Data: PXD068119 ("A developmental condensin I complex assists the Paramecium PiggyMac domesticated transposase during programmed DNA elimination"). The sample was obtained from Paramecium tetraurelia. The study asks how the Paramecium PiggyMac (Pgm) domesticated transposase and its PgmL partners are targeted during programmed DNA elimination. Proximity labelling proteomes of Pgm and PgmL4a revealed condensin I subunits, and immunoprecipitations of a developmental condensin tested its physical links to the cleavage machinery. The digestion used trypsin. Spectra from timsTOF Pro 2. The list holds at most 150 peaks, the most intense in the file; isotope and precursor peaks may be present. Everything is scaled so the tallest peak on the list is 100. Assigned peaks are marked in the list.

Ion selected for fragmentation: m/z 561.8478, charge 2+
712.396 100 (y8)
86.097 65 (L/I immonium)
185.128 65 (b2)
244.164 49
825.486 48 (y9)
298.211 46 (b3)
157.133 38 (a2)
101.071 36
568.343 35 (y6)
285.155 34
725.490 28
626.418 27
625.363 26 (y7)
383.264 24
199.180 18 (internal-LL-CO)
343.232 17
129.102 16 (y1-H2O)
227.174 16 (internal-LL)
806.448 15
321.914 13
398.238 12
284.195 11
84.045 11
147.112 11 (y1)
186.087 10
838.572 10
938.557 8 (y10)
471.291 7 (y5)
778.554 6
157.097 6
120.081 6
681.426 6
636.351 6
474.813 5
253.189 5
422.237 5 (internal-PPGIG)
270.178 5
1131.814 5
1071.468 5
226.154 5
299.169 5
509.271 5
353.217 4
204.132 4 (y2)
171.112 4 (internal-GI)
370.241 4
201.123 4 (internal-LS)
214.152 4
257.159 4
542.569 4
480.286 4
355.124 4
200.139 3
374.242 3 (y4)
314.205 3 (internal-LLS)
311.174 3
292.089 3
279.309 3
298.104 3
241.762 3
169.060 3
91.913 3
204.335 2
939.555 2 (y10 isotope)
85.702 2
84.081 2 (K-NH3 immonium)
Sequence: ALLLSGPPGIGK (high)
Modifications: none | Monoisotopic mass: 1121.6808 Da | Explained intensity: 55% | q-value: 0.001 | Stretches of unproven order: A1-L2, G9-I10